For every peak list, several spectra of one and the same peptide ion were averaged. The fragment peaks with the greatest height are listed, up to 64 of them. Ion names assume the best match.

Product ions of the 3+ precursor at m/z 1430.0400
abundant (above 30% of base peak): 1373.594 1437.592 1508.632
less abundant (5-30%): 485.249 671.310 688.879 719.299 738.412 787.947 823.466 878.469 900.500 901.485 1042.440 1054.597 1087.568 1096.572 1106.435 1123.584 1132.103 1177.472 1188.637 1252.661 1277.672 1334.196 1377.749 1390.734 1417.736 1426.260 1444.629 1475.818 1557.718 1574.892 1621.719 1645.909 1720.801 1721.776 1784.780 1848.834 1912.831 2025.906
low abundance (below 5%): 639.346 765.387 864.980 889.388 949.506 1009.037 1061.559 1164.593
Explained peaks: {"y3": 485.249, "y5": 671.310, "y7": 889.388, "y9": 1106.435, "y10": 1177.472, "y12": 1437.592, "y12 2+": 719.299, "y13": 1508.632, "y14": 1621.719, "y15": 1784.780, "y16": 1912.831, "y17": 2025.906, "b7": 765.387, "b8": 878.469, "b9": 949.506, "b11": 1164.593, "b12": 1277.672, "b12 2+": 639.346, "b13 2+": 688.879, "b14": 1475.818, "b14 2+": 738.412, "b15": 1574.892, "b15 2+": 787.947, "b16": 1645.909, "b16 2+": 823.466, "b22 2+": 1096.572, "b23 2+": 1132.103, "b24 2+": 1188.637, "b25 2+": 1252.661, "b26 2+": 1334.196, "b27 2+": 1390.734, "b28 2+": 1426.260, "y9-CH4SO": 1042.440, "y12-CH4SO": 1373.594, "y13-CH4SO": 1444.629, "y14-CH4SO": 1557.718, "y16-CH4SO": 1848.834, "b17-H2O 2+": 864.980, "b18-H2O 2+": 900.500, "b20-NH3 2+": 1009.037, "b22-H2O 2+": 1087.568, "b23-NH3 2+": 1123.584, "b28-NH3 2+": 1417.736}
Possible sequences:
1. KLEEHGALANTIVVVATASESAALQYLAPYAGC[Carbamidomethyl]AM[Oxidation]GEYFR	0.99
Mods: carbamidomethylation on C33 and oxidation on M35
Chemical formula: C190H295N49O60S2
Calculated mass: 4287.0980 Da
Bonds covered: 21 of 39

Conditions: Sampled organism(s): Escherichia coli. Fragmentation: HCD.